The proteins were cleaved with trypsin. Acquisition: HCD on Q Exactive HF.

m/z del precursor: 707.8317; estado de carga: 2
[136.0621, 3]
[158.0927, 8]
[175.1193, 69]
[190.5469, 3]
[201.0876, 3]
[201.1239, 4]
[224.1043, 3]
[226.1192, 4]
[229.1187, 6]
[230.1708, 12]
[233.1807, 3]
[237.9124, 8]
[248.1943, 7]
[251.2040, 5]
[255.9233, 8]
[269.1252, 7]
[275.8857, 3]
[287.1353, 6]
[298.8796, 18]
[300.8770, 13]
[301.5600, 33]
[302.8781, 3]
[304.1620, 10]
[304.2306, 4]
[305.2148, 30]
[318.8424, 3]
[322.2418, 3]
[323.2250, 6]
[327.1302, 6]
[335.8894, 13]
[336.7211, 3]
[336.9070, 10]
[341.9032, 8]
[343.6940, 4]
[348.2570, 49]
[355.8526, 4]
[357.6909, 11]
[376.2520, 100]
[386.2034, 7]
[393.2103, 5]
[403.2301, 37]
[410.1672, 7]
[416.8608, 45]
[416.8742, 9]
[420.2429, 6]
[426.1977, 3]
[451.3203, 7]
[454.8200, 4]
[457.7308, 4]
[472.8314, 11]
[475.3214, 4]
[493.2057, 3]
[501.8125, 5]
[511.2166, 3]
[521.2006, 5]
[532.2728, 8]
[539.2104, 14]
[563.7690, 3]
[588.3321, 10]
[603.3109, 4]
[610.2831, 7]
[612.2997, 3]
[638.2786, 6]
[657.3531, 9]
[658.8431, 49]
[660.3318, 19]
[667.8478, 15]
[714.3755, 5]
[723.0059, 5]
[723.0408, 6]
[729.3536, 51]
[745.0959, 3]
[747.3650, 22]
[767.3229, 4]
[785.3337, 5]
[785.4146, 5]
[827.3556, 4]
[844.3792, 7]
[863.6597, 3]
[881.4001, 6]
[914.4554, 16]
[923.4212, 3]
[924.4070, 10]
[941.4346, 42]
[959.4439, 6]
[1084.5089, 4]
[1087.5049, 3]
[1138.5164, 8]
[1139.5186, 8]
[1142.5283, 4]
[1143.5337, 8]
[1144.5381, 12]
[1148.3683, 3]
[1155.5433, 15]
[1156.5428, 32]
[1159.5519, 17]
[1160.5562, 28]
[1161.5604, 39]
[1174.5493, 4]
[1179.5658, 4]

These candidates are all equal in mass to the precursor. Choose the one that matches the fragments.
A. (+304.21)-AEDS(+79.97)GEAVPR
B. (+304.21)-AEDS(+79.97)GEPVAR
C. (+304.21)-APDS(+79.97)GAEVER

C, which is (+304.21)-APDS(+79.97)GAEVER. Series b and y, matched ions: 2 for A, 2 for B and 8 for C.

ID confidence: secure, 99%
Marked peaks:
* 175.1193 = y1 +R
* 304.1620 = y2 +E
* 403.2301 = y3 +V
* 532.2728 = y4 +E
* 603.3109 = y5 +A
* 660.3318 = y6 +G
* 376.2520 = b1 +(+304.21)-A
* 588.3321 = b3 +PD
* 158.0927 = y1-NH3
* 287.1353 = y2-NH3
* 386.2034 = y3-NH3
* 729.3536 = y7-H3PO4
* 844.3792 = y8-H3PO4
* 941.4346 = y9-H3PO4
* 657.3531 = b4-H3PO4
* 714.3755 = b5-H3PO4
* 785.4146 = b6-H3PO4
* 914.4554 = b7-H3PO4
* 348.2570 = a1
* 658.8431 = p-H3PO4²⁺
* 201.0876 = internal-AE
* 201.1239 = internal-EV-CO
* 229.1187 = internal-EV
* 305.2148 = whole tag